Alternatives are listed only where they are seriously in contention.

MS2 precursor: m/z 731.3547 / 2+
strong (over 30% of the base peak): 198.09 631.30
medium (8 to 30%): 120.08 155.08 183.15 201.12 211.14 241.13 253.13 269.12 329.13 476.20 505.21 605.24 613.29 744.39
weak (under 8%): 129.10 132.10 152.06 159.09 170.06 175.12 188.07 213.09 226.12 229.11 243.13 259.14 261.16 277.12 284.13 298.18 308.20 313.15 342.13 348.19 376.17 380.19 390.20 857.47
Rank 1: (+43.01)-GPMFELLPGESNK (85%); or other (15%)
Modifications: carbamylation on the N-terminus
Molecular formula: C64H100N16O21S
Explained intensity: 74%
Bond coverage: 8 of 12
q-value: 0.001
Species: Homo sapiens
Neutral mass: 1460.695 Da
Order taken from the database: G1-P2, P8-E10, N12-K13
Marked peaks: 120.08 = imm F, 129.10 = y1-H2O, 155.08 = internal PG, 183.15 = internal LP-CO, 198.09 = b2, 211.14 = internal LP, 243.13 = internal EL, 261.16 = y2, 277.12 = internal FE, 284.13 = internal PGE, 329.13 = b3, 348.19 = y3, 376.17 = internal PMF, 390.20 = internal FEL, 476.20 = b4, 505.21 = internal PMFE, 605.24 = b5, 613.29 = y6-H2O, 631.30 = y6, 744.39 = y7, 857.47 = y8

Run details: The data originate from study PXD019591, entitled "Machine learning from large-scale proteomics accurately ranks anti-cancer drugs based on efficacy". Material from Homo sapiens was analysed. Urea lysis, trypsin digestion, Oasis HLB desalting, TiO2 phosphopeptide enrichment; LC-MS/MS on Dionex UltiMate 3000 with Q Exactive Plus, 60 min gradient, data-dependent HCD acquisition. Sample conditions: material: cancer cell line. Digest: trypsin. Run on Q Exactive Plus.